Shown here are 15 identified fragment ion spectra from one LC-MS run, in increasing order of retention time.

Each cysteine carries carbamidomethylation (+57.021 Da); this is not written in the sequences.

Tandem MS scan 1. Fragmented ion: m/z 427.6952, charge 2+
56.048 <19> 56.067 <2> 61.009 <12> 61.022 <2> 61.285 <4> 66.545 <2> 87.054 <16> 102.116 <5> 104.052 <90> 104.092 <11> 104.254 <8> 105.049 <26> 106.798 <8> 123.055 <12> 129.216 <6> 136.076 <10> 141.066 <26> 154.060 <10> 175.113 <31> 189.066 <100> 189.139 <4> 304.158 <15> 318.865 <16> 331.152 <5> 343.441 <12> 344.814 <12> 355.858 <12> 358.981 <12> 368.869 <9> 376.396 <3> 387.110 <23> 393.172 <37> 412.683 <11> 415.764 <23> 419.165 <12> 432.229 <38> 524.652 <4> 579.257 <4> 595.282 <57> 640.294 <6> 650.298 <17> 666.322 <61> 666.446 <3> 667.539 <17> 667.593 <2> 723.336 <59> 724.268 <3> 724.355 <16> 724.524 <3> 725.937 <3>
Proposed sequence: MGAYQER (98%)
Ions assigned: 104.052 -> imm(M); 136.076 -> imm(Y); 189.066 -> b2; 304.158 -> y2; 595.282 -> y4; 666.322 -> y5; 723.336 -> y6

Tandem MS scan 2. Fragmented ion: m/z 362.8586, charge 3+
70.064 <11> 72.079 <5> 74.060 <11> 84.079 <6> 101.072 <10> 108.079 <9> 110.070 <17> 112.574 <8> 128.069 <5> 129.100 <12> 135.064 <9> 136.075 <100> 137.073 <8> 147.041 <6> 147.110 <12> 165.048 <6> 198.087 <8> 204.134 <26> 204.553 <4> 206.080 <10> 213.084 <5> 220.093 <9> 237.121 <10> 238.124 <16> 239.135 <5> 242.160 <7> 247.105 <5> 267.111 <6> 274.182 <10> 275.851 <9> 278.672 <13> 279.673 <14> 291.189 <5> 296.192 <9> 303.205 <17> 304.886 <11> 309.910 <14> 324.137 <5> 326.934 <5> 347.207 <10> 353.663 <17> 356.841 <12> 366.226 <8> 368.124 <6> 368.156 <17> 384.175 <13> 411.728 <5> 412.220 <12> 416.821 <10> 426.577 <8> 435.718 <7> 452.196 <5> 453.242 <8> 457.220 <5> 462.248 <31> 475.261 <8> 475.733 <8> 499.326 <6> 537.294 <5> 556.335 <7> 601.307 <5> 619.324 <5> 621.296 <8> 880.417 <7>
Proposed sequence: YTEHGPVVGK (99%)
Ions assigned: 70.064 -> imm(P); 72.079 -> imm(V); 74.060 -> y1(2+); 84.079 -> imm(K-17); 110.070 -> imm(H); 136.075 -> imm(Y); 147.110 -> y1; 204.134 -> y2; 237.121 -> a2; 247.105 -> b2-18; 267.111 -> internal EH; 278.672 -> y6(2+); 303.205 -> y3; 347.207 -> y7(2+); 368.156 -> internal TEH; 411.728 -> y8(2+); 453.242 -> y9-18(2+); 462.248 -> y9(2+); 499.326 -> y5; 556.335 -> y6

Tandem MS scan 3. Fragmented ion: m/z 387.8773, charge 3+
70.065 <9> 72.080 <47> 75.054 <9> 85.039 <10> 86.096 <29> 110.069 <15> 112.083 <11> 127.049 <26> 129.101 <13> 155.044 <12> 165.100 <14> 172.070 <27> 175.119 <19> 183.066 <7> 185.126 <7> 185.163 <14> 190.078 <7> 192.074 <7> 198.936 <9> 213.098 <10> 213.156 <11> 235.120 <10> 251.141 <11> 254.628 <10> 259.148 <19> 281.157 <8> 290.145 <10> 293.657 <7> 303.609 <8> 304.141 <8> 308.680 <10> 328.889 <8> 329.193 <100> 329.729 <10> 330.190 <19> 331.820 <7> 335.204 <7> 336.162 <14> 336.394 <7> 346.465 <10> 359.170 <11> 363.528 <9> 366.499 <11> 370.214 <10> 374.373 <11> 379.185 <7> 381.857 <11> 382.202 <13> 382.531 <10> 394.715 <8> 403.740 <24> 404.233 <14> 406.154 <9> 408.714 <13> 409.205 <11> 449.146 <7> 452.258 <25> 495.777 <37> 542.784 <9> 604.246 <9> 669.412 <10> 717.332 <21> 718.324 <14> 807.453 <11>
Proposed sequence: GNSPHQLVPGR (99%)
Ions assigned: 70.065 -> imm(P); 72.080 -> imm(V); 86.096 -> imm(L/I); 110.069 -> imm(H); 155.044 -> b2-17; 165.100 -> y3(2+); 172.070 -> b2; 175.119 -> y1; 235.120 -> internal PH; 329.193 -> y3; 335.204 -> y6(2+); 359.170 -> b7-17(2+); 382.202 -> parent-17(3+); 403.740 -> y7(2+); 452.258 -> y8(2+); 495.777 -> y9(2+); 604.246 -> b6-17; 669.412 -> y6; 717.332 -> b7-17

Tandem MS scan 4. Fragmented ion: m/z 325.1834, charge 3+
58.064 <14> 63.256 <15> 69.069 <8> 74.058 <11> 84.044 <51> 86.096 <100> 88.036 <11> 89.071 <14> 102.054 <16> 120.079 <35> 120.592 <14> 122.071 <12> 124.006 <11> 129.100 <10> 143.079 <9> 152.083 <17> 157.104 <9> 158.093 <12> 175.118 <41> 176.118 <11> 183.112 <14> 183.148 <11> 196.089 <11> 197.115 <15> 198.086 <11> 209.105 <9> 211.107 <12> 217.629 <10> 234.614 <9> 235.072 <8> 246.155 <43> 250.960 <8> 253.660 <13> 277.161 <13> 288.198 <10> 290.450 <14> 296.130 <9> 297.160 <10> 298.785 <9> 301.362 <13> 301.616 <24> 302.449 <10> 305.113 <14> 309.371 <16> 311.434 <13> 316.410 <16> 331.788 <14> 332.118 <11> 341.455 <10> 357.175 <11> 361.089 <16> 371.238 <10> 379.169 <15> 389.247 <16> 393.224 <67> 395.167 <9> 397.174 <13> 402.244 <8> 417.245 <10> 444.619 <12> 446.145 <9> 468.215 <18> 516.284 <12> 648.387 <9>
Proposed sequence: TSHAAIFAR (90%)
Ions assigned: 86.096 -> imm(L/I); 120.079 -> imm(F); 158.093 -> y1-17; 175.118 -> y1; 197.115 -> y3(2+); 234.614 -> b5(2+); 246.155 -> y2; 253.660 -> y4(2+); 379.169 -> b4-18; 393.224 -> y3; 468.215 -> b5; 648.387 -> y6

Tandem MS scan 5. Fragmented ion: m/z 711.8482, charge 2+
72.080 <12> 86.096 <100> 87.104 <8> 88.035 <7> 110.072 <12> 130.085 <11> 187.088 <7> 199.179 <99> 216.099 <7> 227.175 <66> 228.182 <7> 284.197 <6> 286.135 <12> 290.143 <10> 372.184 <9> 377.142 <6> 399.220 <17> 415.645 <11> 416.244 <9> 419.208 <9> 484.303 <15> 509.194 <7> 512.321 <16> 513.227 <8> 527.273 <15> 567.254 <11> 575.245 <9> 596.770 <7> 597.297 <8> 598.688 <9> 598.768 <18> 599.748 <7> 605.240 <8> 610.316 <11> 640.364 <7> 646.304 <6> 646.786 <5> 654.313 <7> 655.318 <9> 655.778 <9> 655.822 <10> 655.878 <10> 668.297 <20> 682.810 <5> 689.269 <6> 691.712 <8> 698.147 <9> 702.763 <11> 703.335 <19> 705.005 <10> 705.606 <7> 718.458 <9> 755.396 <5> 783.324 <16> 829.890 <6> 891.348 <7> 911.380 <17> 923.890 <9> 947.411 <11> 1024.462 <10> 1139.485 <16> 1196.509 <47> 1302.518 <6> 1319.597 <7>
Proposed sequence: ILGDLQDTNYDR (99%)
Ions assigned: 86.096 -> imm(L/I); 199.179 -> a2; 216.099 -> internal TN; 227.175 -> b2; 284.197 -> b3; 290.143 -> y2; 399.220 -> b4; 567.254 -> y4; 598.768 -> y10(2+); 640.364 -> b6; 646.304 -> y11-18(2+); 646.786 -> y11-17(2+); 668.297 -> y5; 703.335 -> parent-17(2+); 755.396 -> b7; 783.324 -> y6; 911.380 -> y7; 1024.462 -> y8; 1139.485 -> y9; 1196.509 -> y10

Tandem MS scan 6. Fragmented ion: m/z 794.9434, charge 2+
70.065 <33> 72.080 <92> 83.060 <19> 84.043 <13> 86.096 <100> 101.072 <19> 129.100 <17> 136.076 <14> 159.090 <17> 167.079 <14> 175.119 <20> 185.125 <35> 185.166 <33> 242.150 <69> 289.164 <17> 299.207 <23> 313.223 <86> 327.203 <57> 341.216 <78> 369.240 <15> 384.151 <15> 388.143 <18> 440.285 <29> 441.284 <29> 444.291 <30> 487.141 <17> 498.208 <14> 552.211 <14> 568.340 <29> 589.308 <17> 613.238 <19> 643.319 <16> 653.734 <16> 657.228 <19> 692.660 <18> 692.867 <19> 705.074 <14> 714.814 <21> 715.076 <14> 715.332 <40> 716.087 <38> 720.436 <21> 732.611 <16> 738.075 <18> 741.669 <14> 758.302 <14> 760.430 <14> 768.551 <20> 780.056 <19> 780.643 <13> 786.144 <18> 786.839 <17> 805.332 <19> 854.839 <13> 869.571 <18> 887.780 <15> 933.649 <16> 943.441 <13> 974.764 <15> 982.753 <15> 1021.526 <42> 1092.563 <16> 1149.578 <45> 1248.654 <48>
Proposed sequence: IAGVVGADDAYIGIVR (99%)
Ions assigned: 72.080 -> imm(V); 86.096 -> imm(L/I); 136.076 -> imm(Y); 175.119 -> y1; 185.125 -> b2; 242.150 -> b3; 313.223 -> a4; 327.203 -> internal AGVV; 341.216 -> b4; 440.285 -> b5; 444.291 -> y4; 568.340 -> b7; 720.436 -> y6; 1021.526 -> y9; 1092.563 -> y10; 1149.578 -> y11; 1248.654 -> y12

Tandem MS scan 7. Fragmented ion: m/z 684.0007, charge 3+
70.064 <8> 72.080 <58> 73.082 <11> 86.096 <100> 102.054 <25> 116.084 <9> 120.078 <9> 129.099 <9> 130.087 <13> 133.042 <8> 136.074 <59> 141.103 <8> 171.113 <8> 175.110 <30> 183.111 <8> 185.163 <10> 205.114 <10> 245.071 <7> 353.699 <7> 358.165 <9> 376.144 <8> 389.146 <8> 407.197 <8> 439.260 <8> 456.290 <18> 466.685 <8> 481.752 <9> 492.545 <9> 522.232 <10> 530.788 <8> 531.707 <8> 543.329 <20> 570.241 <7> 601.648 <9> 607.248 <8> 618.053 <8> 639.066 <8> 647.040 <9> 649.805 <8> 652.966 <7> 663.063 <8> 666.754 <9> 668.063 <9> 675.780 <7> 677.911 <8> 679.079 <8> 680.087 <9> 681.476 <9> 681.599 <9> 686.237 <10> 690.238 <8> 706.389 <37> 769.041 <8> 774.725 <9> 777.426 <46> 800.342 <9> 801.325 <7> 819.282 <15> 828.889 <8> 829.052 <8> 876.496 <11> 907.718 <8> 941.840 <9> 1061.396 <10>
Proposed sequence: EVCADEDIEIVAYSPLAR (90%)
Ions assigned: 70.064 -> imm(P); 72.080 -> imm(V); 86.096 -> imm(L/I); 102.054 -> a1; 133.042 -> imm(C(cam)); 136.074 -> imm(Y); 171.113 -> internal VA; 353.699 -> y6(2+); 389.146 -> b3; 439.260 -> y4-17; 456.290 -> y4; 543.329 -> y5; 686.237 -> b6-18; 706.389 -> y6; 777.426 -> y7; 819.282 -> b7; 876.496 -> y8; 1061.396 -> b9

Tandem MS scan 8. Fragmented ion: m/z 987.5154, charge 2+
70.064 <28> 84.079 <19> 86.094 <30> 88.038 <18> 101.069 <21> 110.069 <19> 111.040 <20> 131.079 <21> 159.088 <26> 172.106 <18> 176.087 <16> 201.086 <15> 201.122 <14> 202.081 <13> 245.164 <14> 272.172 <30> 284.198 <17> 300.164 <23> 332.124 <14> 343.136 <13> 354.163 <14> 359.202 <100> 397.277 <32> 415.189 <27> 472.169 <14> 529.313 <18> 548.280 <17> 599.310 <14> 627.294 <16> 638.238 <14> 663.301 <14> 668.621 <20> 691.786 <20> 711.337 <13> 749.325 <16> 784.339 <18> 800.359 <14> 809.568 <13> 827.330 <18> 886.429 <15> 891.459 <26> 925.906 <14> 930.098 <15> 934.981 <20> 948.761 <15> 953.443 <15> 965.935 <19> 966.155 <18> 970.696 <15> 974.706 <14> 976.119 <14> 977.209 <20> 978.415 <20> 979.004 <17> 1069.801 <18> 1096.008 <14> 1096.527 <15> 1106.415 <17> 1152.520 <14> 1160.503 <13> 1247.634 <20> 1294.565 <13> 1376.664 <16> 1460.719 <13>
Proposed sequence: WIDLAQEQVSFQGLPSR (90%)
Ions assigned: 70.064 -> imm(P); 86.094 -> imm(L/I); 88.038 -> imm(D); 101.069 -> imm(Q); 159.088 -> imm(W); 272.172 -> a2; 300.164 -> b2; 359.202 -> y3; 415.189 -> b3; 529.313 -> y5; 599.310 -> b5; 891.459 -> y8; 979.004 -> parent-17(2+); 1247.634 -> y11

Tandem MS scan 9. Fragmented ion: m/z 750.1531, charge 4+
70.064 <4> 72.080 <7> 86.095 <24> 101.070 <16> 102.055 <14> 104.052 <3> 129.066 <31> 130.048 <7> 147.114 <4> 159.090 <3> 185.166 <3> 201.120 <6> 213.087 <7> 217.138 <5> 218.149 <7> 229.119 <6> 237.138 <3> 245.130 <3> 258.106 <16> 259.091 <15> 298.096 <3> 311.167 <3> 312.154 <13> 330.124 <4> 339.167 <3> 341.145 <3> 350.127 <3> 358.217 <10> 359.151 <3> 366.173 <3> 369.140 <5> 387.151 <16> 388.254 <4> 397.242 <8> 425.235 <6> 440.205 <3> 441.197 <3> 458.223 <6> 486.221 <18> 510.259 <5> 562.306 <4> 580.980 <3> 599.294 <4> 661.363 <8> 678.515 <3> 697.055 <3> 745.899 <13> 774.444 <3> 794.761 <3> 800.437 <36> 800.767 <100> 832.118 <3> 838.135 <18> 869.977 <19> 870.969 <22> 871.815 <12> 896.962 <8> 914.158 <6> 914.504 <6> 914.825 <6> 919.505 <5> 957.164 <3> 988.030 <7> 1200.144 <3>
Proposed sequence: GAEEVIPVDIHVPGCPPRPEALIYGIAK (90%)
Ions assigned: 70.064 -> imm(P); 72.080 -> imm(V); 86.095 -> imm(L/I); 101.070 -> a2; 102.055 -> imm(E); 129.066 -> b2; 147.114 -> y1; 201.120 -> y2-17; 218.149 -> y2; 229.119 -> internal EV; 258.106 -> b3; 259.091 -> internal EE; 312.154 -> internal PVD; 366.173 -> internal DIH; 369.140 -> b4-18; 387.151 -> b4; 388.254 -> y4; 425.235 -> internal IPVD; 458.223 -> a5; 486.221 -> b5; 599.294 -> b6; 661.363 -> internal PVDIHV; 745.899 -> parent-17(4+); 800.437 -> y22(3+); 800.767 -> y22(3+) 13C; 838.135 -> y23(3+); 869.977 -> y16(2+); 914.158 -> y25(3+); 919.505 -> y17(2+); 957.164 -> y26(3+); 988.030 -> y18(2+); 1200.144 -> y22(2+)

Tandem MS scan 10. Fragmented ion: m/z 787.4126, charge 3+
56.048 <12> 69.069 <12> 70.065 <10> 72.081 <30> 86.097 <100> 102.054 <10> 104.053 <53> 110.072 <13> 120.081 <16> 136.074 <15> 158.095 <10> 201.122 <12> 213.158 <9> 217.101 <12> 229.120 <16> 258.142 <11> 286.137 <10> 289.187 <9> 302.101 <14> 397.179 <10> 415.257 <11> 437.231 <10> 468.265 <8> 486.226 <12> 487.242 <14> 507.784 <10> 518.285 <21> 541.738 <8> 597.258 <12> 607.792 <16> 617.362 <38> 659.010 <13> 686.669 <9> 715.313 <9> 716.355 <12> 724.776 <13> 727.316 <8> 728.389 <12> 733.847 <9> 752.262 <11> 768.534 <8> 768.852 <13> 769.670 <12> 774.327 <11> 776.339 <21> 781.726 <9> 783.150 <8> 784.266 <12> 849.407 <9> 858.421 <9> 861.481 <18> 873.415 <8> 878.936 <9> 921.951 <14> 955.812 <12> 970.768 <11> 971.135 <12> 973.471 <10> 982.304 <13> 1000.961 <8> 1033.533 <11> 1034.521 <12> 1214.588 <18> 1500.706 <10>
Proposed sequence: VGTTGALQEDIEIGDMIVATGAAK (90%)
Ions assigned: 72.081 -> imm(V); 86.097 -> imm(L/I); 102.054 -> imm(E); 104.053 -> imm(M); 201.122 -> y2-17; 258.142 -> b3; 286.137 -> internal IGD; 289.187 -> y3; 487.242 -> b6; 518.285 -> y6; 617.362 -> y7; 728.389 -> b8; 781.726 -> parent-17(3+); 861.481 -> y9; 1033.533 -> y11; 1214.588 -> b12

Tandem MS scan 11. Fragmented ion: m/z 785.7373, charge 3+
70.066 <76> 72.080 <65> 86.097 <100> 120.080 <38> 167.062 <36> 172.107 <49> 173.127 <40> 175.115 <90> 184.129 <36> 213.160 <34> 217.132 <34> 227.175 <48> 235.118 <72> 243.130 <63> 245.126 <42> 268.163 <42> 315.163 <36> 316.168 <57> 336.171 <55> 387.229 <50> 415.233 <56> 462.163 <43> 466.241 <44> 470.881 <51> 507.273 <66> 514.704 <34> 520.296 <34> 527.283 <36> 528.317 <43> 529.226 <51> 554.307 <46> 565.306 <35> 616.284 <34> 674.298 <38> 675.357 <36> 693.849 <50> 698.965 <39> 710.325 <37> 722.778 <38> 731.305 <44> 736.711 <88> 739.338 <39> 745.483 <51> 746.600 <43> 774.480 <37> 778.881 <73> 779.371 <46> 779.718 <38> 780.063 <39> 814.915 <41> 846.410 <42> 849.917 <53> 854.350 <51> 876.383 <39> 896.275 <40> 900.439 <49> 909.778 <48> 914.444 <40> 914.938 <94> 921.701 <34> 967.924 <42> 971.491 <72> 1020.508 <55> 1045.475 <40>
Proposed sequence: FPAVIEAAADDLEPHTIATFAR (90%)
Ions assigned: 70.066 -> imm(P); 72.080 -> imm(V); 86.097 -> imm(L/I); 120.080 -> imm(F); 175.115 -> y1; 217.132 -> a2; 245.126 -> b2; 268.163 -> internal PAV; 316.168 -> b3; 415.233 -> b4; 507.273 -> y9(2+); 528.317 -> b5; 565.306 -> y5; 736.711 -> y21(3+); 778.881 -> y14(2+); 779.718 -> parent-18(3+); 780.063 -> parent-17(3+); 849.917 -> y16(2+); 914.444 -> y17(2+); 1020.508 -> y19(2+)

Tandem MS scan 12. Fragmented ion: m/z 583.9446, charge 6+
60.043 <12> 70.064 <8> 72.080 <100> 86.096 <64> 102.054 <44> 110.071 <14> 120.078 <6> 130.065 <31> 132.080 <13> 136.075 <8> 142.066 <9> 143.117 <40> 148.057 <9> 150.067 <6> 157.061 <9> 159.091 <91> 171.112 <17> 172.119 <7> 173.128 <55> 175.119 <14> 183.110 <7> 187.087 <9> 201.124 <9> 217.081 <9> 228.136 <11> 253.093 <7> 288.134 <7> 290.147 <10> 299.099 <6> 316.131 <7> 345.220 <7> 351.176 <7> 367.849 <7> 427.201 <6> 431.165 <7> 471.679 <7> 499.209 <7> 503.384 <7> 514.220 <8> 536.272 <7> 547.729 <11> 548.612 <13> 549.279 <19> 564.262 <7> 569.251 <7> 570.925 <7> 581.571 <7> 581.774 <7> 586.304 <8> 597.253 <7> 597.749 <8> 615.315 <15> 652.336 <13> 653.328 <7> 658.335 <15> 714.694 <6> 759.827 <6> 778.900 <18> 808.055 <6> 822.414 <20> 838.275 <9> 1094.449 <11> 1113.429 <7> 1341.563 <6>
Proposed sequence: AVQESHDEESVEWESLSELVNHIVSTHHDR (90%)
Ions assigned: 60.043 -> imm(S); 72.080 -> imm(V); 86.096 -> imm(L/I); 102.054 -> imm(E); 110.071 -> imm(H); 143.117 -> a2; 159.091 -> imm(W); 171.112 -> b2; 173.128 -> internal SL-28; 175.119 -> y1; 201.124 -> internal SL; 217.081 -> internal ES; 228.136 -> internal VQ; 253.093 -> internal HD; 288.134 -> internal EW-28; 290.147 -> y2; 316.131 -> internal EW; 351.176 -> internal VNH; 367.849 -> y9(3+); 427.201 -> y3; 547.729 -> b10-18(2+); 548.612 -> y14(3+); 564.262 -> y4; 586.304 -> y15(3+); 597.253 -> b11-18(2+); 597.749 -> b11-17(2+); 615.315 -> y16(3+); 658.335 -> y17(3+); 778.900 -> y13(2+); 822.414 -> y14(2+); 1094.449 -> b10-18

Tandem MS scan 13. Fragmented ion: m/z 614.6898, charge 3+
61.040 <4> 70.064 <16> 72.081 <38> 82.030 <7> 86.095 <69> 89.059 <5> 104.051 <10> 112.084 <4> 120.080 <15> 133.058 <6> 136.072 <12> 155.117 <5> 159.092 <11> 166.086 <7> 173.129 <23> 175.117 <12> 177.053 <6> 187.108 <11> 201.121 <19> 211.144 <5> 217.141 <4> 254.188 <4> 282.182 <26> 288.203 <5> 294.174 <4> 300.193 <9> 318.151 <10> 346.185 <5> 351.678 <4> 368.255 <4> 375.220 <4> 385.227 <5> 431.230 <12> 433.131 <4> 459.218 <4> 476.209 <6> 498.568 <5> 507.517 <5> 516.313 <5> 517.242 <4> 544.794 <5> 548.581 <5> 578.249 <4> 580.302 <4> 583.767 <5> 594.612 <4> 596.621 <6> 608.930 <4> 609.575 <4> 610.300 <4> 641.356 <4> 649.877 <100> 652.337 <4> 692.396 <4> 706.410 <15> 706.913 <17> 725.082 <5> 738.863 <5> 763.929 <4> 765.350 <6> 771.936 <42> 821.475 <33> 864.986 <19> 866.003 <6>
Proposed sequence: LSVMLPLVSTVEELRR (90%)
Ions assigned: 70.064 -> imm(P); 72.081 -> imm(V); 86.095 -> imm(L/I); 104.051 -> imm(M); 173.129 -> a2; 175.117 -> y1; 187.108 -> internal SV; 201.121 -> b2; 211.144 -> internal LP; 282.182 -> b3-18; 300.193 -> b3; 431.230 -> b4; 641.356 -> y11-17(2+); 649.877 -> y11(2+); 706.410 -> y12(2+); 706.913 -> y12(2+) 13C; 771.936 -> y13(2+); 821.475 -> y14(2+); 864.986 -> y15(2+)

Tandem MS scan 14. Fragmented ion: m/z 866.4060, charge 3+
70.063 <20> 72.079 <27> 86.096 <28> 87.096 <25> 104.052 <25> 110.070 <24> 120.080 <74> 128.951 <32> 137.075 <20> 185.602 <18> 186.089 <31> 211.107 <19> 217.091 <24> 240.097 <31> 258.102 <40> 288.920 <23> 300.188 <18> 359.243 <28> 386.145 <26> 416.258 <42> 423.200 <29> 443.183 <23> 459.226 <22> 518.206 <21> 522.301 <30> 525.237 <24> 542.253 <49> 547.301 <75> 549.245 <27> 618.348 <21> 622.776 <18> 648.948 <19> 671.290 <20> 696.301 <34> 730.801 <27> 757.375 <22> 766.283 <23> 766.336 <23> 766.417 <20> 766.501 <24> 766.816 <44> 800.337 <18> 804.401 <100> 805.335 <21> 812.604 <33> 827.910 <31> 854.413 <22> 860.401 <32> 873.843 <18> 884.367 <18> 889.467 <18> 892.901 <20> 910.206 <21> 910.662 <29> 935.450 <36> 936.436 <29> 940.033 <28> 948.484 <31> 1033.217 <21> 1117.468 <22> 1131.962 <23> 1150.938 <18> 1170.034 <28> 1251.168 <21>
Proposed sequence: NAEQVEEQGMGAFSALMGEAMGALR (90%)
Ions assigned: 72.079 -> imm(V); 86.096 -> imm(L/I); 104.052 -> imm(M); 120.080 -> imm(F); 186.089 -> b2; 359.243 -> y3; 416.258 -> y4; 443.183 -> b4; 459.226 -> y9-18(2+); 525.237 -> b5-17; 542.253 -> b5; 547.301 -> y5; 618.348 -> y6; 671.290 -> b6; 800.337 -> b7; 804.401 -> y8; 860.401 -> parent-18(3+); 935.450 -> y9

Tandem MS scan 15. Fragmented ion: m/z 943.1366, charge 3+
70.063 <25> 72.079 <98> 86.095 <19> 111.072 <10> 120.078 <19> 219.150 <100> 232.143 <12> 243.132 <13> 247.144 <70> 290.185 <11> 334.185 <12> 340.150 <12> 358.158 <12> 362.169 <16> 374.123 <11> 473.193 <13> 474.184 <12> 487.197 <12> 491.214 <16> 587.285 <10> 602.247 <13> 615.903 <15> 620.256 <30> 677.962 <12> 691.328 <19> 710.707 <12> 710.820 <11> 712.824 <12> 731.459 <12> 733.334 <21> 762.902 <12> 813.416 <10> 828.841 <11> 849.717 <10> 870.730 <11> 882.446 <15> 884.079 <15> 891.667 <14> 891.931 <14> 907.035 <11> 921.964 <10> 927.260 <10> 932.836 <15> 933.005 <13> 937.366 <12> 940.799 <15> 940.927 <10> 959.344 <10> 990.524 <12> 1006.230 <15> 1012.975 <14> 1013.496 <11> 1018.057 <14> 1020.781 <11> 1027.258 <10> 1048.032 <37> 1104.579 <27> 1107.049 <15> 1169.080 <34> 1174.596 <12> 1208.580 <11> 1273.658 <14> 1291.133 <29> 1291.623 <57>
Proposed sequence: VFDEEIDDLEVHIVELELDELTGR (99%)
Ions assigned: 72.079 -> imm(V); 86.095 -> imm(L/I); 219.150 -> a2; 232.143 -> y2; 243.132 -> internal EI; 247.144 -> b2; 340.150 -> internal EID-18; 358.158 -> internal EID; 362.169 -> b3; 491.214 -> b4; 602.247 -> b5-18; 620.256 -> b5; 733.334 -> b6; 891.931 -> b15(2+); 933.005 -> y16(2+); 990.524 -> y17(2+); 1012.975 -> b17(2+); 1048.032 -> y18(2+); 1104.579 -> y19(2+); 1169.080 -> y20(2+); 1174.596 -> y10; 1273.658 -> y11; 1291.133 -> y22(2+)

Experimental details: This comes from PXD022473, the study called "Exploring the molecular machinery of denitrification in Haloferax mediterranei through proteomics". Sample from Haloferax mediterranei ATCC 33500. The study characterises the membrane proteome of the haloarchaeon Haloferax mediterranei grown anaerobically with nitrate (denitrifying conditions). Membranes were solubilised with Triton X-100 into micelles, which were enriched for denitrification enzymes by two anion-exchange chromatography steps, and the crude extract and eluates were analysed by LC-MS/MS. Sample conditions: strain: R-4 (ATCC 33500); material: membrane fraction (detergent micelles); genotype: wild type; treatment: anaerobic with 50 mM nitrate (denitrifying); time: 6 days anaerobic incubation; medium: 20% salt water with 0.5% yeast extract; extract: Triton X-100 solubilised membrane proteins; method: reversed-phase peptide LC, positive ESI QTOF, Auto MS/MS. The protease used was trypsin. Which fragmentation method? CID.